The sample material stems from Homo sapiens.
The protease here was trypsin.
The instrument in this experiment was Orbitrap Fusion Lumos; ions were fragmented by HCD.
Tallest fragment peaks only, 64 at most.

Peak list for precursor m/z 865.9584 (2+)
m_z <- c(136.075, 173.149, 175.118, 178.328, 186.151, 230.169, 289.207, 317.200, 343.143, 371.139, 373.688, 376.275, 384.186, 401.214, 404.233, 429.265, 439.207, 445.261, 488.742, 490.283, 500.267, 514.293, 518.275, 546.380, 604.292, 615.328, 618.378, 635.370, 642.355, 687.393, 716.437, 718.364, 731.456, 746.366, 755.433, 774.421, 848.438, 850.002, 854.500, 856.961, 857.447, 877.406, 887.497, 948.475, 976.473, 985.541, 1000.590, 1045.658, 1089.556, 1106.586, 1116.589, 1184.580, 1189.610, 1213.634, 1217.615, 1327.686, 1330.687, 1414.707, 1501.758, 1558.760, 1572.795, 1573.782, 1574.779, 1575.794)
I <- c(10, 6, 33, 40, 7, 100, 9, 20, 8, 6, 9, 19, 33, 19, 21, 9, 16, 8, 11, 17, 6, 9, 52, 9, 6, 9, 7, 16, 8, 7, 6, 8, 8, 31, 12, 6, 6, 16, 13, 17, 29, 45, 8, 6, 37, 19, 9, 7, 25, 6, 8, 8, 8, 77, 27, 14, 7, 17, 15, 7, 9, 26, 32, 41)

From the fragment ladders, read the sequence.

The precursor at m/z 865.9584, charge 2+, has a neutral mass of 1729.902 Da.

Series: y; read from: C-terminus; start: water plus a proton (19.018):
y1 175.118: +156.100 = R
y3 401.214: +226.096 = maybe E + P; order not shown
y4 514.293: +113.079 = L/I
y5 642.355: +128.062 = Q
y6 755.433: +113.078 = L/I
y7 854.500: +99.067 = V
y8 985.541: +131.041 = M
y9 1116.589: +131.048 = M
y10 1213.634: +97.045 = P
y11 1327.686: +114.052 = N
y12 1414.707: +87.021 = S
MH+ exceeds the last y ion by 316.20, corresponding to S with the terminal +229.16

b series read N-terminus first; origin at a proton (1.007):
b1 317.200: +316.193 = S with the terminal +229.16
b2 404.233: +87.033 = S
b3 518.275: +114.042 = N
b4 615.328: +97.053 = P
b5 746.366: +131.038 = M
b6 877.406: +131.040 = M
b7 976.473: +99.067 = V
b8 1089.556: +113.083 = L/I
b9 1217.615: +128.059 = Q
b10 1330.687: +113.072 = L/I
Last b ion to whole peptide (MH+, less water): 382.21 = a gap, left open

Putting the steps together: [TMT6plex]-SSNPMMVLQL<226.096>R. This is not a full sequence. I and L are not distinguished.

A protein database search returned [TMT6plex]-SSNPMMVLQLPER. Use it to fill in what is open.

- PE: calculated 226.095, observed 226.096
Its calculated mass is 1729.906 Da, and the precursor gives 1729.902.

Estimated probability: 0.99
Interpreted peaks: whole tag at 230.17; y10 at 1213.63; b3 at 518.28; b6 at 877.41; b7 at 976.47; y1 at 175.12; y3-17 at 384.19; b5 at 746.37; prec-17^2+ at 857.45; b9 at 1217.62; b8 at 1089.56; b2 at 404.23; b1 at 317.20; y3 at 401.21; y8 at 985.54; prec-18^2+ at 856.96; y12 at 1414.71; a3 at 490.28; y11 at 1327.69; y7 at 854.50; y6 at 755.43; y4 at 514.29; a1 at 289.21; b4 at 615.33; y9 at 1116.59; y5 at 642.36; int NPM at 343.14; b10 at 1330.69; b3-18 at 500.27; a7 at 948.48